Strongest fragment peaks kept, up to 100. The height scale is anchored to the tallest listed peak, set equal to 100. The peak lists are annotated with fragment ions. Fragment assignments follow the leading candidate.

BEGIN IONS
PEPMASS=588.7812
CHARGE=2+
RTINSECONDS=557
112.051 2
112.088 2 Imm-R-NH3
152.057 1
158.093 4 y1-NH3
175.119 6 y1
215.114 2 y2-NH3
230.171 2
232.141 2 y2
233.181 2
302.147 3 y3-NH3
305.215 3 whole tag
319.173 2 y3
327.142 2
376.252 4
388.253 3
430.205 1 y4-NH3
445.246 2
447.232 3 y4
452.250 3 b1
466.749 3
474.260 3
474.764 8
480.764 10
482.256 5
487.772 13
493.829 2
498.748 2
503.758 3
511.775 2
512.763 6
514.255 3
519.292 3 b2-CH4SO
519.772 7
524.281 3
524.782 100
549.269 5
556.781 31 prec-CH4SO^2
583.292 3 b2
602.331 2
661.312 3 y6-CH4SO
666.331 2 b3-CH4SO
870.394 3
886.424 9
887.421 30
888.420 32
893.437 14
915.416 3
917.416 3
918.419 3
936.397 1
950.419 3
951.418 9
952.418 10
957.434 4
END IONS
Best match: [+304.2071]-M[+15.9949]MM[+15.9949]QSGR, probability 0.80 or [+304.2071]-M[+15.9949]M[+15.9949]MQSGR, probability 0.05
Same sequence; the site is what is uncertain.
Neutral mass: 1175.548 Da

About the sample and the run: Sample origin: Mus musculus. Conditions of this sample: run type: fraction series; material: liver; fraction: 31. The digestion used trypsin. Acquisition details: instrument Orbitrap Exploris 480, fragmentation HCD.